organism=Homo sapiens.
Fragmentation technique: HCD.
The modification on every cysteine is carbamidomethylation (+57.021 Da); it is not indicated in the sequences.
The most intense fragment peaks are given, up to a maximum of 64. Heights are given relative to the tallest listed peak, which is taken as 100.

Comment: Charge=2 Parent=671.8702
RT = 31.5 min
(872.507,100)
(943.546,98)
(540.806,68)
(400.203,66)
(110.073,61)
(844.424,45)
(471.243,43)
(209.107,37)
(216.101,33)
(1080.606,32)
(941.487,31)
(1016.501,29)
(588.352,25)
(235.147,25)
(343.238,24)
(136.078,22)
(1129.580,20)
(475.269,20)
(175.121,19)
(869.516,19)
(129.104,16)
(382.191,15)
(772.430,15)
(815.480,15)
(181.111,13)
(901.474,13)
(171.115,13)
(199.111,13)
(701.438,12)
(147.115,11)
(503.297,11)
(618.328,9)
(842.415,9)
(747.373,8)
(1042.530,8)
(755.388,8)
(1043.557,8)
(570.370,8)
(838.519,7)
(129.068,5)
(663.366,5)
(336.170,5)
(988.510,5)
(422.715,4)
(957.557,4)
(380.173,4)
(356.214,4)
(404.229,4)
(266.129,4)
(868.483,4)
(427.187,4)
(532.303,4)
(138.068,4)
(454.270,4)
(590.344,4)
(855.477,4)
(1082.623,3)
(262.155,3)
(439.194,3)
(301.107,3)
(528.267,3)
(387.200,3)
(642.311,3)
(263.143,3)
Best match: YVHAGNIIATQR
Match probability: 99%
Modified residues: none | Error: +7.8 ppm | Backbone bonds with an ion: 10 of 11 | Protein: Large ribosomal subunit protein bL27m (MRPL27, Q9P0M9) | Position in protein: 60-71 | Species: Homo sapiens | Measured neutral mass: 1341.726 Da
Fragment matches:
(872.507,100) "y8"
(943.546,98) "y9"
(540.806,68) "y10(2+)"
(400.203,66) "b3"
(110.073,61) "imm H"
(844.424,45) "?"
(471.243,43) "b4"
(209.107,37) "int. HA"
(216.101,33) "?"
(1080.606,32) "y10"
(941.487,31) "?"
(1016.501,29) "?"
(588.352,25) "y5"
(235.147,25) "a2"
(343.238,24) "?"
(136.078,22) "imm Y"
(1129.580,20) "?"
(475.269,20) "y4"
(175.121,19) "y1"
(869.516,19) "?"
(129.104,16) "?"
(382.191,15) "b3-H2O"
(772.430,15) "?"
(815.480,15) "y7"
(181.111,13) "int. HA-CO"
(901.474,13) "?"
(171.115,13) "?"
(199.111,13) "?"
(701.438,12) "y6"
(147.115,11) "?"
(503.297,11) "?"
(618.328,9) "?"
(842.415,9) "?"
(747.373,8) "?"
(1042.530,8) "?"
(755.388,8) "b7"
(1043.557,8) "?"
(570.370,8) "?"
(838.519,7) "?"
(129.068,5) "int. AG"
(663.366,5) "precursor-NH3(2+)"
(336.170,5) "?"
(988.510,5) "?"
(422.715,4) "?"
(957.557,4) "?"
(380.173,4) "int. HAGN"
(356.214,4) "?"
(404.229,4) "y3"
(266.129,4) "int. HAG"
(868.483,4) "b8"
(427.187,4) "?"
(532.303,4) "y10-NH3(2+)"
(138.068,4) "?"
(454.270,4) "?"
(590.344,4) "y11(2+)"
(855.477,4) "y8-NH3"
(1082.623,3) "?"
(262.155,3) "?"
(439.194,3) "?"
(301.107,3) "?"
(528.267,3) "b5"
(387.200,3) "y3-NH3"
(642.311,3) "b6"
(263.143,3) "b2"